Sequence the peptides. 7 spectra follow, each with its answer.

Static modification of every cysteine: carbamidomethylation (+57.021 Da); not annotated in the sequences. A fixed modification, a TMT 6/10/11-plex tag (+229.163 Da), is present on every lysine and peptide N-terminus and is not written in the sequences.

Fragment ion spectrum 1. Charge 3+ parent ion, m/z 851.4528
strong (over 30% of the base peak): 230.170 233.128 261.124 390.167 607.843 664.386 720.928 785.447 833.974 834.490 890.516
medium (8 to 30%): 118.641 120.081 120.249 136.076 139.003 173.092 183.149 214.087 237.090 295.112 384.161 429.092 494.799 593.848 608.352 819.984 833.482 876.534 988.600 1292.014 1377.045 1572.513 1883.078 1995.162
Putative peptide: TNGKEPELLEPIPYEFM(+15.99)A (prob. 99%)
Elemental formula: C111[13C]8H184N22[15N]2O35S
Monoisotopic mass: 2551.3286 Da
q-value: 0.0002
Explained peaks: 120.081 -> immonium F, 136.076 -> immonium Y, 173.092 -> y2-CH4SO, 230.170 -> tag ion, 233.128 -> PY-CO internal, 237.090 -> y2, 261.124 -> PY internal, 295.112 -> FM(+15.99) internal, 384.161 -> y3, 390.167 -> PYE internal, 494.799 -> b5^2, 607.843 -> b7^2, 664.386 -> b8^2, 720.928 -> b9^2, 785.447 -> b10^2, 833.974 -> b11^2, 890.516 -> b12^2

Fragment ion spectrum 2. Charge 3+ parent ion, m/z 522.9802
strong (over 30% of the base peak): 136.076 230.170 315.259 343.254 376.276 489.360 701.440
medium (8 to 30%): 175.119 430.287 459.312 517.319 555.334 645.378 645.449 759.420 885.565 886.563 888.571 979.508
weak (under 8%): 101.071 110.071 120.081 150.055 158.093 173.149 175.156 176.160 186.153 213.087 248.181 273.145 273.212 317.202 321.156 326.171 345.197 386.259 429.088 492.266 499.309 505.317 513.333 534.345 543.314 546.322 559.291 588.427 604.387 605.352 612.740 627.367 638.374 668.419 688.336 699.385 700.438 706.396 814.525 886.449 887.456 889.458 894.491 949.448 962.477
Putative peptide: SLSQNYGVLK (prob. 99%)
Elemental formula: C65[13C]8H121N15[15N]2O20
Monoisotopic mass: 1565.9183 Da
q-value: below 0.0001
Explained peaks: 101.071 -> immonium Q, 136.076 -> immonium Y, 230.170 -> tag ion, 317.202 -> b1, 376.276 -> y1, 430.287 -> b2, 489.360 -> y2, 499.309 -> b3-H2O, 517.319 -> b3, 588.427 -> y3, 627.367 -> b4-H2O, 645.378 -> b4, 645.449 -> y4, 759.420 -> b5, 962.477 -> b7-NH3, 979.508 -> b7

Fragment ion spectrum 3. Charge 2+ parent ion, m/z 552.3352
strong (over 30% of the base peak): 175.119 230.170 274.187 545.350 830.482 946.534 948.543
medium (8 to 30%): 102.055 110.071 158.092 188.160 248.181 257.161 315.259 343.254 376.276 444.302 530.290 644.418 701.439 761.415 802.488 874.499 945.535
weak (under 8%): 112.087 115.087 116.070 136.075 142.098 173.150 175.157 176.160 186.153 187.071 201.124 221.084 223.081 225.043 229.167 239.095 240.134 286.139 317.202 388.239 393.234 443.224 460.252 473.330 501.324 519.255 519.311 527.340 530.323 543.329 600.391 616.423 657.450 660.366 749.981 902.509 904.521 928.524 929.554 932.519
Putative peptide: LTTVGEVR (prob. 99%)
Elemental formula: C45[13C]4H87N12[15N]O15
Monoisotopic mass: 1102.6549 Da
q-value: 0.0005
Explained peaks: 102.055 -> immonium E, 112.087 -> immonium R-NH3, 158.092 -> y1-NH3, 175.119 -> y1, 187.071 -> GE internal, 201.124 -> TV internal, 230.170 -> tag ion, 257.161 -> y2-NH3, 274.187 -> y2, 286.139 -> VGE internal, 315.259 -> a1, 343.254 -> b1, 443.224 -> y4-NH3, 444.302 -> b2, 460.252 -> y4, 527.340 -> b3-H2O, 543.329 -> precursor-H2O^2, 545.350 -> b3, 616.423 -> a4, 644.418 -> b4, 660.366 -> y6, 701.439 -> b5, 761.415 -> y7, 802.488 -> a6, 830.482 -> b6, 929.554 -> b7

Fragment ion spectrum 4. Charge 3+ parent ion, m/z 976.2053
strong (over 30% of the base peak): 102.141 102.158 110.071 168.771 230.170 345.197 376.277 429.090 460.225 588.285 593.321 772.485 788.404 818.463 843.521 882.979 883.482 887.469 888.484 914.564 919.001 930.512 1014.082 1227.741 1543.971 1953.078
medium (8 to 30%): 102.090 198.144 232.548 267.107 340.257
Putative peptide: DDQVTVIGAGVTLHEALAAAEM(+15.99)LK (prob. 90%)
Elemental formula: C122[13C]8H218N30[15N]2O41S
Monoisotopic mass: 2925.5887 Da
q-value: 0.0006
Explained peaks: 110.071 -> immonium H, 230.170 -> tag ion, 345.197 -> b1, 376.277 -> y1, 460.225 -> b2, 588.285 -> b3, 788.404 -> b5, 818.463 -> b14^2, 843.521 -> y6-CH4SO, 882.979 -> b15^2, 883.482 -> b15^2+i, 887.469 -> b6

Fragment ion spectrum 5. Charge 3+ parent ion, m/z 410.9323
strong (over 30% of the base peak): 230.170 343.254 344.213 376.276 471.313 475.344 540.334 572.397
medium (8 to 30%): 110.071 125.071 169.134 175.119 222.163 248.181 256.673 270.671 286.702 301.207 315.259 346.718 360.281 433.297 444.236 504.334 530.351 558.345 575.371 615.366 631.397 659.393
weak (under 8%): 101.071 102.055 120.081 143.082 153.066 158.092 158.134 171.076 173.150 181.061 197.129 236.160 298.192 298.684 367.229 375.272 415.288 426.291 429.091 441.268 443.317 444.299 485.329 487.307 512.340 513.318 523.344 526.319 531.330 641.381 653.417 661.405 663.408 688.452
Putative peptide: IQSTPVK (prob. 99%)
Elemental formula: C50[13C]8H101N11[15N]2O15
Monoisotopic mass: 1229.7749 Da
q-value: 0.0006
Explained peaks: 101.071 -> immonium Q, 169.134 -> PV-CO internal, 197.129 -> PV internal, 230.170 -> tag ion, 286.702 -> y3^2, 315.259 -> a1, 343.254 -> b1, 376.276 -> y1, 443.317 -> a2, 471.313 -> b2, 475.344 -> y2, 530.351 -> a3, 540.334 -> b3-H2O, 558.345 -> b3, 572.397 -> y3, 631.397 -> a4, 641.381 -> b4-H2O, 659.393 -> b4

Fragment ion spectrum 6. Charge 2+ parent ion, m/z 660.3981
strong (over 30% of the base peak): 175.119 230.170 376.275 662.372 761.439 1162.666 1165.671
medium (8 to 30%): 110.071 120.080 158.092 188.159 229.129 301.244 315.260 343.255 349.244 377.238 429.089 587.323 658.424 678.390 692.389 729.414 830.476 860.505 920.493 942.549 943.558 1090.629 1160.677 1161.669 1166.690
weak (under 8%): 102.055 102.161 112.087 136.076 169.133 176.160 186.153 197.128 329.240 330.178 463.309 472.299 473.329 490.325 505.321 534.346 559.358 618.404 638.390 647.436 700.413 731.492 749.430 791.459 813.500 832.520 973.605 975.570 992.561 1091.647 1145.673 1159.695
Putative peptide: FLGDVVLTAR (prob. 99%)
Elemental formula: C58[13C]4H103N14[15N]O16
Monoisotopic mass: 1318.7812 Da
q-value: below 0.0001
Explained peaks: 112.087 -> immonium R-NH3, 120.080 -> immonium F, 158.092 -> y1-NH3, 175.119 -> y1, 229.129 -> y2-NH3, 230.170 -> tag ion, 330.178 -> y3-NH3, 349.244 -> a1, 377.238 -> b1, 490.325 -> b2, 559.358 -> y5, 658.424 -> y6, 662.372 -> b4, 761.439 -> b5, 830.476 -> y8, 860.505 -> b6, 943.558 -> y9, 973.605 -> b7, 1145.673 -> b9

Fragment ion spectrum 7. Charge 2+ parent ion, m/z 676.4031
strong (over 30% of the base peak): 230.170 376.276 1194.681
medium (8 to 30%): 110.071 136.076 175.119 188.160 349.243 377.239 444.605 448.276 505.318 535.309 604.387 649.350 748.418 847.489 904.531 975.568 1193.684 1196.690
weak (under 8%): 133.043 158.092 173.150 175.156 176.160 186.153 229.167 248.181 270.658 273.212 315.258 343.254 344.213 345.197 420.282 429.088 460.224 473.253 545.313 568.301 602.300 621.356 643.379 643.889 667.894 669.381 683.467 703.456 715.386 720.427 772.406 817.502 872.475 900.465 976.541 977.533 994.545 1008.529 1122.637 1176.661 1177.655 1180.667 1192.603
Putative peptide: FASNVVEK (prob. 99%)
Elemental formula: C56[13C]8H104N12[15N]2O17
Monoisotopic mass: 1350.7913 Da
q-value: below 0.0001
Explained peaks: 230.170 -> tag ion, 349.243 -> a1, 376.276 -> y1, 377.239 -> b1, 420.282 -> a2, 448.276 -> b2, 505.318 -> y2, 535.309 -> b3, 604.387 -> y3, 621.356 -> a4, 649.350 -> b4, 667.894 -> precursor-NH3^2, 703.456 -> y4, 720.427 -> a5, 748.418 -> b5, 817.502 -> y5, 847.489 -> b6, 904.531 -> y6, 975.568 -> y7

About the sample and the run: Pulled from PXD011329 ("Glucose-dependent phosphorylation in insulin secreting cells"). Species of origin: Rattus norvegicus. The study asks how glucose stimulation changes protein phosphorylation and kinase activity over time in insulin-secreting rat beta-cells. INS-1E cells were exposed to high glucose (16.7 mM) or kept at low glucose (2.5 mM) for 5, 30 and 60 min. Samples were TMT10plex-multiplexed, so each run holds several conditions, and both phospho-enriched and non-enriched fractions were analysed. The protease here was trypsin. Run on LTQ Orbitrap Elite.